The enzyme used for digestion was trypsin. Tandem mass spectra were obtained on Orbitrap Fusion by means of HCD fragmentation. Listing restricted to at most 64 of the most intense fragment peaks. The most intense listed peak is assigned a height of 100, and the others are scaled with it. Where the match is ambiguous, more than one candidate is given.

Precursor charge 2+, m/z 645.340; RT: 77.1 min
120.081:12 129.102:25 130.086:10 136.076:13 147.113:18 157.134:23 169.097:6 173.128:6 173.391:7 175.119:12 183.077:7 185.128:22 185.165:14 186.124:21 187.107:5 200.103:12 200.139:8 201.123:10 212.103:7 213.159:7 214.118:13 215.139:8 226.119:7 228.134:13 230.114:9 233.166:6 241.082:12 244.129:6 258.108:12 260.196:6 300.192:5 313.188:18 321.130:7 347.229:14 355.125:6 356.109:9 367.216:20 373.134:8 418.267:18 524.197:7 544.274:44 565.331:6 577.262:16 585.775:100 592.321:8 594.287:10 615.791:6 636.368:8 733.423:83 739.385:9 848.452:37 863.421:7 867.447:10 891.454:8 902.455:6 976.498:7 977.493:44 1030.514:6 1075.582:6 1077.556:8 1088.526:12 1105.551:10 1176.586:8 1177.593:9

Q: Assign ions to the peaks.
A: 147.113 is y1 +K, 260.196 is y2 +I, 347.229 is y3 +S, 418.267 is y4 +A, 565.331 is y5 +F, 636.368 is y6 +A, 733.423 is y7 +P, 367.216 is y7(2+), 848.452 is y8 +D, 977.493 is y9 +E, 1105.551 is y10 +Q, 1176.586 is y11 +A, 185.128 is b2 +LA, 313.188 is b3 +Q, 129.102 is y1-H2O, 130.086 is y1-NH3, 1088.526 is y10-NH3, 544.274 is y10-H2O(2+), 157.134 is a2, 169.097 is int(PA), 173.128 is int(SI-CO), 200.103 is int(AQ), 201.123 is int(SI), 230.114 is int(QE-CO), 258.108 is int(QE), 355.125 is int(QED-H2O), 373.134 is int(QED), 120.081 is imm F, 1177.593 is y11+i

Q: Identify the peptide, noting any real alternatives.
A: LAQEDPAFASIK, very high

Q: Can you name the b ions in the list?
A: b2 and b3.

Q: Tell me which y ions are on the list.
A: y1, y2, y3, y4, y5, y6, y7, y8, y9, y10 and y11.